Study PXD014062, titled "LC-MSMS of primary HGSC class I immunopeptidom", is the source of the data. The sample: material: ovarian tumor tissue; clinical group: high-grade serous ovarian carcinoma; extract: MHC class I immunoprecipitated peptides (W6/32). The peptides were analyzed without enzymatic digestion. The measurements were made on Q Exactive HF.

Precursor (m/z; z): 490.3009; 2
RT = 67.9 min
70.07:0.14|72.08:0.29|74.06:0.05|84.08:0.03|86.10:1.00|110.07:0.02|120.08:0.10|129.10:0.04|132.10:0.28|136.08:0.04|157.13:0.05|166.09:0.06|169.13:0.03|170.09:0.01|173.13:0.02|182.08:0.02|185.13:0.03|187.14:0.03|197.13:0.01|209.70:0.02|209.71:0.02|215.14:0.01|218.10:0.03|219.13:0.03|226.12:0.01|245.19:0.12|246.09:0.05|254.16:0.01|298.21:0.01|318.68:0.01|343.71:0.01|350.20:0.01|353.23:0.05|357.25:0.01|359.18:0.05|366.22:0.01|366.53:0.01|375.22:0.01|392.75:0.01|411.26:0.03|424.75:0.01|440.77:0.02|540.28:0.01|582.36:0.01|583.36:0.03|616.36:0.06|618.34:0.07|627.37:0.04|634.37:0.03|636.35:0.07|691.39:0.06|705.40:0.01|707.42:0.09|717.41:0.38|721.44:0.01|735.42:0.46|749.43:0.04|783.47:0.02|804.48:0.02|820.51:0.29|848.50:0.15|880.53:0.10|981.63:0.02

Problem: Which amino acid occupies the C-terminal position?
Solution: Leucine or isoleucine, symbol L/I.

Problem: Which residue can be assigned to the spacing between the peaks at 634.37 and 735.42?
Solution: Gap 101.05: threonine (T), residue mass 101.05.

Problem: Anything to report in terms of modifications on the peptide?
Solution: No, none to report.

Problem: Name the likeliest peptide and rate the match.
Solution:
1) VPRPPSTLL [very strong]

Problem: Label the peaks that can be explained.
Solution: 70.07 is imm P, 72.08 is imm V, 74.06 is imm T, 86.10 is imm L/I, 132.10 is y1, 169.13 is a2, 187.14 is internal TL-CO, 197.13 is b2, 215.14 is internal TL, 245.19 is y2, 254.16 is internal PR, 353.23 is b3, 424.75 is b8++, 440.77 is y8++, 616.36 is b6-H2O, 627.37 is y6, 634.37 is b6, 636.35 is internal PRPPST, 707.42 is a7, 717.41 is b7-H2O, 735.42 is b7, 783.47 is y7, 820.51 is a8, 848.50 is b8, 880.53 is y8

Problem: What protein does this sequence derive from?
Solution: Forkhead box protein J1 (FOXJ1, Q92949), residues 285 to 293.

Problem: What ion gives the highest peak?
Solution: The ion imm L/I gives the peak at m/z 86.10; it corresponds to the immonium ion of leucine or isoleucine.

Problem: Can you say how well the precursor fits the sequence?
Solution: Referenced to the computed m/z of 490.3004, the error is +1.1 ppm.